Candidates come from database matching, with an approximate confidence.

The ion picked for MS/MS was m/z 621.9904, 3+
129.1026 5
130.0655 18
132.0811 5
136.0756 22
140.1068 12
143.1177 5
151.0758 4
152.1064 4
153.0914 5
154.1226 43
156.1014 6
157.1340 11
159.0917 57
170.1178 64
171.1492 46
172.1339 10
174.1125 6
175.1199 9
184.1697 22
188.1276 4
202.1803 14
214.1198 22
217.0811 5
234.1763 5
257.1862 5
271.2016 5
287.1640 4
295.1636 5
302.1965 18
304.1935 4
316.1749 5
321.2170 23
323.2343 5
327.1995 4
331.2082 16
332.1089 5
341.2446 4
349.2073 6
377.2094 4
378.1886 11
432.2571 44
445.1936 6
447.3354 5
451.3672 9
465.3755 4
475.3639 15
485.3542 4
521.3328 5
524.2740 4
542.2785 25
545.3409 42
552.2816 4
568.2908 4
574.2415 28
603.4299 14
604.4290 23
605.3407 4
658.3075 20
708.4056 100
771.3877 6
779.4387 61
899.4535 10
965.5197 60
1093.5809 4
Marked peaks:
- y1, 175.1199
- y3, 331.2082
- y4, 432.2571
- y5, 545.3409
- y6, 708.4056
- y7, 779.4387
- y8, 965.5197
- y9, 1093.5809
- b2, 214.1198
- b3, 327.1995
- b6, 658.3075
- b7, 771.3877
- b8, 899.4535
- int(DT), 217.0811
- int(DTD), 332.1089
- int(LDTD), 445.1936
- Y immonium, 136.0756
- W immonium, 159.0917
Likeliest peptide: VNLDTDLQWAYLTGVR
Probability: 99%
Other candidates: none
Modifications: none
Elemental formula: C84H130N22O26
Calculated mass: 1862.9527 Da
Mass error: -1.8 ppm
Explained intensity: 48%
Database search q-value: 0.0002
Neutral mass: 1862.949 Da
Order not fixed by the main ion series: V1-N2, D4-D6, G14-V15

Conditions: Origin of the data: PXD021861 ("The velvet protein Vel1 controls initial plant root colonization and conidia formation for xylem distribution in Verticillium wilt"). Taxonomy: Verticillium dahliae JR2. Experimental condition: strain: JR2; material: mycelium; medium: potato dextrose medium; time: 72 h growth; extract: GFP-Trap affinity pull-down. The digest was prepared with trypsin. The data come from Q Exactive HF. Where isotope peaks gave a fragment's charge, it was converted to its singly charged m/z.